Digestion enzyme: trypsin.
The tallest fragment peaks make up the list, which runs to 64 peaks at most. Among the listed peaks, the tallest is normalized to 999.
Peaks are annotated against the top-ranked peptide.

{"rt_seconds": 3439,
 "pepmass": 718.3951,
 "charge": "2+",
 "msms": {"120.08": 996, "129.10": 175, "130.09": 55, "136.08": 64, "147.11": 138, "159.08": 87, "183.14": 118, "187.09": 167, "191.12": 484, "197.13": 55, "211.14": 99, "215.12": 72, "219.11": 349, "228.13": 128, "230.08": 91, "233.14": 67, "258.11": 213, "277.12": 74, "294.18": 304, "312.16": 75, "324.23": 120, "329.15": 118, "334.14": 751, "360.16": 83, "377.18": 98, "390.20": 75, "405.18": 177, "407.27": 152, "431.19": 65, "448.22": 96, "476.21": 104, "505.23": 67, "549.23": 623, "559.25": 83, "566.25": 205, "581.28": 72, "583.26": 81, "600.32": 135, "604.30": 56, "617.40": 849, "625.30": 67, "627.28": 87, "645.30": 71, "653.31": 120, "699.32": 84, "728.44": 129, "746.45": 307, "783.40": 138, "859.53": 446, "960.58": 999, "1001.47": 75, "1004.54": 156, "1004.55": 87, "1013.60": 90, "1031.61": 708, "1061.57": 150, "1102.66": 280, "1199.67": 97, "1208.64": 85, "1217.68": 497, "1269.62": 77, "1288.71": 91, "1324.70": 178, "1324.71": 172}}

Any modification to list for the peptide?
None to report.

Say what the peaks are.
147.11: y1, 294.18: y2, 407.27: y3, 617.40: y5, 746.45: y6, 859.53: y7, 960.58: y8, 1031.61: y9, 1102.66: y10, 1217.68: y11, 1288.71: y12, 219.11: b2, 334.14: b3, 405.18: b4, 476.21: b5, 129.10: y1-H2O, 728.44: y6-H2O, 1013.60: y9-H2O, 1199.67: y11-H2O, 559.25: b6-H2O, 191.12: a2, 377.18: a4, 448.22: a5, 211.14: internal PI, 258.11: internal ADA, 324.23: internal PII, 329.15: internal ADAA, 120.08: imm F

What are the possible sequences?
FADAATLEPIIFK
Certainty: firm
Other candidates: none found